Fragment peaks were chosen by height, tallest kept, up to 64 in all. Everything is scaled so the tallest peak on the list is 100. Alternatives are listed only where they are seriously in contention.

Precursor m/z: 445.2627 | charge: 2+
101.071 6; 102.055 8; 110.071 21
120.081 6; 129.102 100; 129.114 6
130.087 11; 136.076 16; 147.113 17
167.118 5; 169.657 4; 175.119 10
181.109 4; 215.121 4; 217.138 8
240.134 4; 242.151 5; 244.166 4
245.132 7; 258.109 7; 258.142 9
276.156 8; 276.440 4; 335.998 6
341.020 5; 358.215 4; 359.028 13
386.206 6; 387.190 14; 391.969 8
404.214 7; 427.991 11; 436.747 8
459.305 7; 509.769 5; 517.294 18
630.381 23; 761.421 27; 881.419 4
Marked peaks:
m/z 101.071: immonium Q
m/z 102.055: immonium E
m/z 129.102: y1-18
m/z 130.087: y1-17
m/z 147.113: y1
m/z 258.142: y2-18
m/z 276.156: y2
m/z 358.215: int. MIL
m/z 386.206: y3-18
m/z 387.190: y3-17
m/z 404.214: y3
m/z 436.747: p-17^2
m/z 517.294: y4
m/z 630.381: y5
m/z 761.421: y6
Match: KMILQEK [secure]
Modified residues: none
Calculated monoisotopic mass: 888.5103 Da
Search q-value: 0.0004
Neutral mass: 888.511 Da
Order not fixed by the main ion series: none

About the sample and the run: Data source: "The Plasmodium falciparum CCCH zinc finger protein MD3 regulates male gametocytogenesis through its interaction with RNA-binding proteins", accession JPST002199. Sample conditions: organism: Plasmodium falciparum. The protease used was trypsin. MS/MS fragmentation: HCD.